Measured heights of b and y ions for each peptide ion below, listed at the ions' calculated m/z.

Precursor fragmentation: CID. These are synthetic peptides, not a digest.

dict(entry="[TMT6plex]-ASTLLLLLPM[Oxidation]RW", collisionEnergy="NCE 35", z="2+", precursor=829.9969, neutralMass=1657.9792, mzs=np.array([941.62,715.46,1054.71,602.37,605.29,828.54,718.37,489.29,944.54,727.95,1057.62,388.24,831.45,1170.71,1358.79,301.21,1271.75]), intensities=np.array([999,833,749,416,333,333,208,166,166,125,125,83,83,83,83,42,42]), ann=["b7","b5","b8","b4","y4","b6","y5","b3","y7","b11²⁺","y8","b2","y6","y9","y11","b1","y10"])

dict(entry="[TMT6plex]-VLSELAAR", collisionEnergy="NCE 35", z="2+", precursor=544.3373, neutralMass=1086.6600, mzs=np.array([658.40,430.28,759.44,842.52,771.48,329.24,913.56,646.35,442.32,175.12,529.35,559.32,246.16,317.19]), intensities=np.array([999,879,779,589,450,420,380,310,240,200,190,60,30,30]), ann=["b4","y4","y7","b6","b5","b1","b7","y6","b2","y1","b3","y5","y2","y3"])

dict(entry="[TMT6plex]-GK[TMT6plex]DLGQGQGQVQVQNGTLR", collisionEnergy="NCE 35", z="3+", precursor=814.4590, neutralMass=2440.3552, mzs=np.array([1142.63,380.24,714.40,787.44,915.50,621.86,763.94,688.37,1014.57,827.97,1134.13,759.48,1199.65,529.32,650.37,941.53,1682.89,877.50,560.32,557.83,1057.64,1384.73,756.90,785.41,344.69,1077.59,436.78,465.29,899.46,929.58,446.27,872.56,998.55,1114.66,1242.72,644.45,1569.81,692.87,1027.06,1327.71,1299.74,1427.80,1526.87,287.19,288.20,322.73,389.25,507.79,600.33,664.36,841.95,1512.79,1654.93,1754.00]), intensities=np.array([999,989,989,599,589,549,519,430,390,380,370,300,290,270,270,240,240,210,170,150,140,140,110,110,100,100,90,90,90,90,80,80,80,80,70,60,60,50,50,50,40,40,30,20,20,20,20,20,20,20,20,20,10,10]), ann=["y10","b3²⁺","b10²⁺","y7","y8","b8²⁺","b11²⁺","y6","y9","b12²⁺","b18²⁺","b3","y11","b6²⁺","b9²⁺","b14²⁺","y16","b13²⁺","y5","b7²⁺","b6","y13","y14²⁺","y15²⁺","y6²⁺","b17²⁺","b4²⁺","b5²⁺","y17²⁺","b5","y4","b4","b15²⁺","b7","b8","b2","y15","y13²⁺","b16²⁺","y12","b9","b10","b11","b1","y2","b2²⁺","y3","y9²⁺","y11²⁺","y12²⁺","y16²⁺","y14","b12","b13"])

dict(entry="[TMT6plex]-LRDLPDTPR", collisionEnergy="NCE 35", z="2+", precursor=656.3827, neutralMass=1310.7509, mzs=np.array([939.55,373.22,614.38,698.38,470.28,499.36,813.41,272.17,585.30,727.47,1040.59,293.15,569.33,343.25,488.25,1137.65]), intensities=np.array([999,599,370,360,80,50,40,30,30,30,30,20,20,10,10,10]), ann=["b6","y3","b3","y6","b6²⁺","b2","y7","y2","y5","b4","b7","y5²⁺","b8²⁺","b1","y4","b8"])

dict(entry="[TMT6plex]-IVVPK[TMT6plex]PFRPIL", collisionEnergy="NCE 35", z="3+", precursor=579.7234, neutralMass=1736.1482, mzs=np.array([598.89,498.34,697.96,541.39,648.42,442.32,343.25,620.42,742.46,1196.77,342.24,245.19,546.88,1239.82,1295.84,550.36,645.41,803.53,995.70]), intensities=np.array([999,969,849,360,350,280,270,250,250,160,80,40,20,20,20,10,10,10,10]), ann=["y8²⁺","y4","y10²⁺","b3","y9²⁺","b2","b1","b7²⁺","y6","y8","y3","y2","b6²⁺","b7","y9","y7²⁺","y5","b10²⁺","b5"])

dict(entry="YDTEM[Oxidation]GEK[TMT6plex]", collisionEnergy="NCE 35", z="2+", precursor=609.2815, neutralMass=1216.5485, mzs=np.array([562.34,709.38,376.28,470.24,505.32,355.19,656.22,842.29,509.19,838.42,279.10,380.15,527.75,939.47,419.71,713.24,1054.49]), intensities=np.array([999,769,649,599,200,190,190,170,150,150,80,80,70,70,50,40,10]), ann=["y3","y4","y1","y6²⁺","y2","y4²⁺","b5","b7","b4","y5","b2","b3","y7²⁺","y6","y5²⁺","b6","y7"])

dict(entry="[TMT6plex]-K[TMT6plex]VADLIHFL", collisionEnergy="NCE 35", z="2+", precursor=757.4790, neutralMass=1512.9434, mzs=np.array([618.40,691.93,1098.73,549.87,872.56,416.23,436.78,493.33,985.64,642.40,587.43,686.50,279.17,529.31,927.53]), intensities=np.array([999,549,480,330,230,130,120,120,110,90,30,30,20,20,10]), ann=["b7²⁺","b8²⁺","b6","b6²⁺","b4","y3","b4²⁺","b5²⁺","b5","y5","b1","b2","y2","y4","y8"])

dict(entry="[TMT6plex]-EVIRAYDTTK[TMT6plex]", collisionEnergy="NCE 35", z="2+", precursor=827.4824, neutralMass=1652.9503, mzs=np.array([1076.59,578.37,648.38,376.28,798.50,927.50,727.47,538.80,693.40,571.37,359.21,458.28,477.32,856.46,961.57,1278.69,1295.75,542.30,639.85,1083.60,1177.64,1196.68,589.32,598.85]), intensities=np.array([999,819,260,130,110,110,80,60,60,50,40,40,40,40,40,40,30,20,20,20,20,20,10,10]), ann=["b7","y3","y9²⁺","y1","b5","y6","b4","b7²⁺","y4","b3","b1","b2","y2","y5","b6","b9","y9","y7²⁺","b9²⁺","y7","b8","y8","b8²⁺","y8²⁺"])

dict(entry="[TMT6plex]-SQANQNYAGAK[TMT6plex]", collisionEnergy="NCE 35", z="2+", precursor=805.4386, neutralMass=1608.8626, mzs=np.array([504.33,758.40,376.28,575.37,516.30,445.26,852.48,630.34,738.43,872.44,1094.58,647.34,1035.51,1165.62,1106.54,447.31,980.54,1234.60,317.20,1293.67,426.74,547.79,490.77,1163.56,369.72]), intensities=np.array([999,789,739,699,529,500,460,450,350,350,330,270,260,220,200,190,180,160,140,80,70,50,40,40,30]), ann=["y3","b5","y1","y4","b3","b2","y6","b4","y5","b6","y8","y10²⁺","b7","y9","b8","y2","y7","b10","b1","y10","y6²⁺","y8²⁺","y7²⁺","b9","y5²⁺"])

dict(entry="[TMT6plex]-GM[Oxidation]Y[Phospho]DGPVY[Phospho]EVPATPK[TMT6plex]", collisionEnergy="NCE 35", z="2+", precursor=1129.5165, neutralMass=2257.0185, mzs=np.array([742.47,1516.57,473.33,792.28,1466.75,376.28,574.38,841.53,1045.43,1417.50,1684.66,970.58,849.31,1213.61,1288.46,677.26,1409.73,645.41,791.39,946.36,986.42,1785.70,656.84,912.91,1581.78]), intensities=np.array([999,689,599,579,320,150,150,120,110,110,70,60,50,50,50,30,30,20,20,20,20,20,10,10,10]), ann=["y5","b10","y2","b4","y11","y1","y3","y6","b7","b9","b12","y7","b5","y8","b8","b3","y10","y4","y12²⁺","b6","y14²⁺","b13","y9²⁺","y13²⁺","y12"])

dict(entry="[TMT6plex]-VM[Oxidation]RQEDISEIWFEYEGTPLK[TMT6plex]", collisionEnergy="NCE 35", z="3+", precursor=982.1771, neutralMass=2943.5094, mzs=np.array([954.97,1101.02,586.41,1180.06,1036.59,744.48,723.88,816.92,667.33,890.45,1129.54,376.28,1165.63,873.52,687.46,1004.50,971.01,1312.70,1446.75,489.36,1117.59,1235.13,1285.13,1498.78,502.76,559.30,889.48,914.47,1333.66,1632.83,806.43,1204.62,1228.59,1308.65,329.24,602.81,632.38,749.89,760.43,1028.53,1093.05,1157.08,445.24,1611.86,1908.94,1941.02]), intensities=np.array([999,709,689,659,480,470,320,300,260,260,250,240,220,210,150,150,110,110,90,50,50,50,50,50,40,40,40,40,40,40,30,30,30,30,20,20,20,20,20,20,20,20,10,10,10,10]), ann=["b13²⁺","b15²⁺","y3","b17²⁺","y7","y5","b10²⁺","b11²⁺","b9²⁺","b12²⁺","b16²⁺","y1","y8","y6","y4","b6","y14²⁺","y9","b10","y2","b7","y18²⁺","b19²⁺","y10","b6²⁺","b7²⁺","b5","y13²⁺","b9","b11","y11²⁺","b8","b18²⁺","y19²⁺","b1","b8²⁺","b3","y10²⁺","b4","y15²⁺","y16²⁺","y17²⁺","b5²⁺","y11","b13","y14"])

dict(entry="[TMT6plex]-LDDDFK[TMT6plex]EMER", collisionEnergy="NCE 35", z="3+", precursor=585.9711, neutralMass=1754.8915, mzs=np.array([534.79,688.34,791.40,573.31,661.36,649.82,458.28,726.88,592.30,435.20,596.83,564.24,707.33,175.12,343.25,461.25,835.40]), intensities=np.array([999,559,450,320,290,230,190,190,170,140,130,100,80,60,40,20,10]), ann=["y6²⁺","b4","b9²⁺","b3","b7²⁺","y8²⁺","b2","b8²⁺","y7²⁺","y3","b6²⁺","y4","y9²⁺","y1","b1","y5²⁺","b5"])

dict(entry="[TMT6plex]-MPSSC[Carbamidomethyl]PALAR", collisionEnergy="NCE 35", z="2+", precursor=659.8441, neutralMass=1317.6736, mzs=np.array([958.48,361.21,960.45,1144.57,632.33,687.36,792.36,527.33,1073.53,774.39,861.42,479.74,545.30,359.24,387.70,430.28,458.26,889.41]), intensities=np.array([999,390,310,180,150,140,110,60,60,50,40,30,30,20,20,10,10,10]), ann=["y9","b1","b7","b9","b4","y6","b5","y5","b8","y7","y8","y9²⁺","b3","y3","y7²⁺","y4","b2","b6"])

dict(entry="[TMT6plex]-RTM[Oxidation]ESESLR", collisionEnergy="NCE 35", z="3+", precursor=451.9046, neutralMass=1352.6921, mzs=np.array([434.20,533.76,590.30,175.12,375.24,487.32,490.24,591.31,504.28]), intensities=np.array([999,999,999,666,666,666,666,666,333]), ann=["y7²⁺","b7²⁺","b8²⁺","y1","y3","b2","b6²⁺","y5","y4"])